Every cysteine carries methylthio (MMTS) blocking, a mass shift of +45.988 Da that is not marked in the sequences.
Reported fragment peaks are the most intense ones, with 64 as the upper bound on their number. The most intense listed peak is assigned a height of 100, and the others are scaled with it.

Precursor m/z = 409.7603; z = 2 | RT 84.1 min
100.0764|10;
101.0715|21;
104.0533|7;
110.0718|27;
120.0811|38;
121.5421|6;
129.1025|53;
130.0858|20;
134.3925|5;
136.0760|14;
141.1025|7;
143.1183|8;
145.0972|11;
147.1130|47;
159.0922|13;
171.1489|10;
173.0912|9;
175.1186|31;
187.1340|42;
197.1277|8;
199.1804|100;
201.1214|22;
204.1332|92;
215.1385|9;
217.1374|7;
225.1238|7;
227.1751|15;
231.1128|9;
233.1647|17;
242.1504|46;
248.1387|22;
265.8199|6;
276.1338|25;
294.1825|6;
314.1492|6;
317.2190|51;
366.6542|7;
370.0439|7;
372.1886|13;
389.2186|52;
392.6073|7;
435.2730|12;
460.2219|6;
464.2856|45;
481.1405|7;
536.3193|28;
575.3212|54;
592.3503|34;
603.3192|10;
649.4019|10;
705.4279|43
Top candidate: ILQFLGK
Conf.: 99%
Alternative assignments: none found
PTMs: none; Molecular formula: C40H67N9O9; Calculated mass: 817.5062 Da; Precursor mass error: -0.2 ppm; Share of listed intensity explained: 65%; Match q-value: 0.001; Protein: Sulfotransferase (SULT1E1, F1NMA2); Taxon: Gallus gallus; Observed mass: 817.506 Da; Order not shown by the fragments: none
Ions assigned:
a2+: 199.1804
y2+: 204.1332
y5-NH3+: 575.3212
y1-H2O+: 129.1025
internal LQF: 389.2186
y3+: 317.2190
y1+: 147.1130
internal LQ: 242.1504
y4+: 464.2856
y6+: 705.4279
immonium F: 120.0811
y5+: 592.3503
internal QF: 276.1338
internal QF-CO: 248.1387
immonium Q: 101.0715
y1-NH3+: 130.0858
b2+: 227.1751

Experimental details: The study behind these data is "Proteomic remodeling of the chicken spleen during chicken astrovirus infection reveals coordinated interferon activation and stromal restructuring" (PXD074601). Taxonomy: Gallus gallus. Conditions of this sample: strain: specific-pathogen-free White Leghorn; material: spleen; time: 4 days post-infection. Digestion: trypsin. Instrument: Q Exactive.